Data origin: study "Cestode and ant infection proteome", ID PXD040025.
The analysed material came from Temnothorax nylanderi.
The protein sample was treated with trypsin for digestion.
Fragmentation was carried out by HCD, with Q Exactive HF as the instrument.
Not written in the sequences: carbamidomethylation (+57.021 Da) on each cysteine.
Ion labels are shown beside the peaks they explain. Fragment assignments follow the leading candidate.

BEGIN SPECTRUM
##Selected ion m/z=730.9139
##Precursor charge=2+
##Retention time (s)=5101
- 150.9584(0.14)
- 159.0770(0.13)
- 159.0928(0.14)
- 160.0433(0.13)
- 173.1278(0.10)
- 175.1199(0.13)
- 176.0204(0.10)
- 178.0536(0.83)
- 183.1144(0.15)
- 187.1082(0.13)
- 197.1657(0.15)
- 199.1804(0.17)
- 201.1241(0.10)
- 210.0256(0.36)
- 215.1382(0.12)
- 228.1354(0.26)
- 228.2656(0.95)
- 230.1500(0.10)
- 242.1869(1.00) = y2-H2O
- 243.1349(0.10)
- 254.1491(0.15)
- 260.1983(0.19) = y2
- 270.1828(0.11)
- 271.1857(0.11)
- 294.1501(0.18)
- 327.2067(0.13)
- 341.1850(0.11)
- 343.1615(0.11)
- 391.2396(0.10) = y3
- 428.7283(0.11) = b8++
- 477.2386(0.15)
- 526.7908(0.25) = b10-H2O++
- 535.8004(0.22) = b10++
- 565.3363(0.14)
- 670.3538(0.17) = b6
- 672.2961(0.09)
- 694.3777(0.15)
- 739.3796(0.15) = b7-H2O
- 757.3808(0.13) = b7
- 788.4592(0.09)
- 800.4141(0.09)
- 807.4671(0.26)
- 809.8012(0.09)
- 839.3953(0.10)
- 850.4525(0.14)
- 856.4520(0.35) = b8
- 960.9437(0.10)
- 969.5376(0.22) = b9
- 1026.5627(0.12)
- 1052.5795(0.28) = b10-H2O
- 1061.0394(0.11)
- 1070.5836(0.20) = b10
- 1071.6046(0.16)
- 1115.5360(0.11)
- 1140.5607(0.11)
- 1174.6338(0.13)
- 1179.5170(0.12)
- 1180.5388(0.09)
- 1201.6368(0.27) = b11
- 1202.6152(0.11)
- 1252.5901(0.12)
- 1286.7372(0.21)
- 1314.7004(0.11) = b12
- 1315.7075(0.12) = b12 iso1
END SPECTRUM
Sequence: RLPSTDSVLTMLK (99%)
PTMs: none
Elemental formula: C63H113N17O20S
Theoretical neutral mass: 1459.8069 Da
Matched intensity: 33%
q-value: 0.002
Neutral mass: 1459.813 Da